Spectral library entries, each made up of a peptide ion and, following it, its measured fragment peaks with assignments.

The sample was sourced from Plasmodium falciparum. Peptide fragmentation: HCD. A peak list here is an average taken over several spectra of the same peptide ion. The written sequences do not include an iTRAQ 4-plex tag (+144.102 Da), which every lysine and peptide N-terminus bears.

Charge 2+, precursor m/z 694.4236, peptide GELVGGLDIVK
* [110.0707,88]
* [127.0860,108]
* [129.1016,123]
* [136.0756,198]
* [145.1084,247] "cleaved tag"
* [163.1192,65]
* [173.0912,58]
* [175.1185,78]
* [183.1124,65]
* [202.1306,102] "b1"
* [226.1178,84]
* [228.1818,80]
* [229.1177,78] "int LD"
* [246.1923,63]
* [283.1401,76]
* [284.1231,55]
* [290.1600,65]
* [291.2146,999] "y1"
* [303.1797,200] "a2"
* [331.1735,476] "b2"
* [348.2346,53]
* [370.2602,64]
* [371.1907,75]
* [388.2668,222]
* [390.2842,414] "y2"
* [402.2470,88]
* [404.2990,196]
* [405.2582,70]
* [416.2639,214] "a3"
* [424.7326,57]
* [428.2630,60]
* [444.2587,693] "b3"
* [454.2759,73]
* [498.2422,68]
* [501.3525,260]
* [503.3670,364] "y3"
* [516.3310,69]
* [518.3431,113]
* [522.2654,91]
* [544.3303,114]
* [601.3451,67]
* [605.3054,94]
* [618.3956,123] "y4"
* [620.2813,154]
* [623.3116,73]
* [644.3113,54]
* [657.3679,128] "b6"
* [663.3912,63]
* [674.3300,74]
* [680.0558,64]
* [685.4211,104] "parent-H2O++"
* [731.4816,60] "y5"
* [733.3630,55]
* [788.4992,103] "y6"
* [820.4007,55]
* [827.4159,81]
* [845.5197,445] "y7"
* [885.4811,204] "b8"
* [906.5111,70]
* [912.9888,76]
* [944.5888,155] "y8"
* [972.4404,171]
* [1137.2853,55]
* [1780.6414,56]
Probability correct: 99%